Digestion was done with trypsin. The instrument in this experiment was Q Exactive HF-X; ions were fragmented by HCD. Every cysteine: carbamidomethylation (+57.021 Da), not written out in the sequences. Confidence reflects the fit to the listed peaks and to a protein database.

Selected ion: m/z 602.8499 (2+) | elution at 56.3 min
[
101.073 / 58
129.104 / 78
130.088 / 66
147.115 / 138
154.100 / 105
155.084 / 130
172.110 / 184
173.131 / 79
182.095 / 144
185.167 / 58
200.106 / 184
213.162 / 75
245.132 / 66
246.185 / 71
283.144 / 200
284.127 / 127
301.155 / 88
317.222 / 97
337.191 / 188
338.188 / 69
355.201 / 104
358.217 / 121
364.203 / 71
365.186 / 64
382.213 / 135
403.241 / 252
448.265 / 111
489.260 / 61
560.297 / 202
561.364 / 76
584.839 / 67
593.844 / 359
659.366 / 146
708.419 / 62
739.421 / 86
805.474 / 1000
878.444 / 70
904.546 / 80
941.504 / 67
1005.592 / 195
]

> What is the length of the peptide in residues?
It contains 11 residues.

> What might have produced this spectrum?
QATVPFLMAVK (prob. 99%)

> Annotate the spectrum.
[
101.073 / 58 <a1>
129.104 / 78 <y1-H2O>
130.088 / 66 <y1-NH3>
147.115 / 138 <y1>
154.100 / 105 <none>
155.084 / 130 <none>
172.110 / 184 <a2>
173.131 / 79 <none>
182.095 / 144 <b2-H2O>
185.167 / 58 <none>
200.106 / 184 <b2>
213.162 / 75 <none>
245.132 / 66 <int. PF>
246.185 / 71 <y2>
283.144 / 200 <b3-H2O>
284.127 / 127 <b3-NH3>
301.155 / 88 <b3>
317.222 / 97 <y3>
337.191 / 188 <none>
338.188 / 69 <none>
355.201 / 104 <none>
358.217 / 121 <int. PFL>
364.203 / 71 <none>
365.186 / 64 <none>
382.213 / 135 <b4-H2O>
403.241 / 252 <y7(2+)>
448.265 / 111 <y4>
489.260 / 61 <int. PFLM>
560.297 / 202 <int. PFLMA>
561.364 / 76 <none>
584.839 / 67 <none>
593.844 / 359 <parent-H2O(2+)>
659.366 / 146 <int. PFLMAV>
708.419 / 62 <y6>
739.421 / 86 <b7-H2O>
805.474 / 1000 <y7>
878.444 / 70 <none>
904.546 / 80 <y8>
941.504 / 67 <b9-H2O>
1005.592 / 195 <y9>
]

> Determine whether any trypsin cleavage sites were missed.
No.

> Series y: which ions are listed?
y1, y2, y3, y4, y6, y7, y8 and y9.

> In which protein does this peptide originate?
isochorismate synthase (MX635_02480, A0AAW8RAE1, Carnobacterium divergens), residues 355 to 365 (not unique: other genes encoding it, 1).

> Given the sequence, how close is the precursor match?
m/z calculated: 602.8416. Resulting error: +13.8 ppm.